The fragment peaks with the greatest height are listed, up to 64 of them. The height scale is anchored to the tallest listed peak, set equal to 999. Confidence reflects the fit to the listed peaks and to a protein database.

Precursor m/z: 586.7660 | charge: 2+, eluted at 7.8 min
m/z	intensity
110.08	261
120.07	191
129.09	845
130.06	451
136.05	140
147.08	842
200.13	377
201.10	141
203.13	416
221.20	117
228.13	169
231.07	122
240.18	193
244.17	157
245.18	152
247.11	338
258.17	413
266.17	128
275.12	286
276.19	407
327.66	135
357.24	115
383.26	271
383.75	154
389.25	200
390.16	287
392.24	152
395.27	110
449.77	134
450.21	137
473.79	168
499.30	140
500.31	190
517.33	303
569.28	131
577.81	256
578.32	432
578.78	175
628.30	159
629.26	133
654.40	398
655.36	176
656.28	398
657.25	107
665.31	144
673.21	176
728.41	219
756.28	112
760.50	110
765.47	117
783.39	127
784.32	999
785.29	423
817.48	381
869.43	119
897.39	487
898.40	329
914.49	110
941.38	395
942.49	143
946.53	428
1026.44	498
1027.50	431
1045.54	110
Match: [-17.0265]-QYDEHQIEK
Conf.: 99%
PTMs: cyclisation to pyroglutamate on the N-terminus
Explained intensity: 57%
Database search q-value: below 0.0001
Source protein: Ketol-acid reductoisomerase (NADP(+)) (ilvC, A9A2E4)
Organism: Nitrosopumilus maritimus
Observed mass: 1171.517 Da
Fragment matches: b6 784.32; y1-H2O 129.09; y1 147.08; b8 1026.44; b7 897.39; b6 M+1 785.29; b2-NH3 or y2-H2O 258.17; y2 276.19; b5 656.28; y5 654.40; a2 247.11; y7 898.40; y4 517.33; b3 390.16; b2 275.12; Imm-H 110.08; parent-H2O 2+ 577.81; y3 389.25; y4-NH3 500.31; y5 M+1 655.36; a5 628.30; y6 2+ 392.24; y4-H2O 499.30; Imm-Y 136.05; y5 2+ 327.66; y7 2+ 449.77; y6 783.39; a7 869.43; a6 756.28; b5 M+1 657.25

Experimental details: Sample: Nitrosopumilus maritimus SCM1. Sample details: strain: SCM1; material: whole cells; medium: trace metal clean medium with 1 mM ammonia. Protease for the digest: trypsin. Measured on Orbitrap Fusion. Fragment m/z values are accurate only to about 0.5.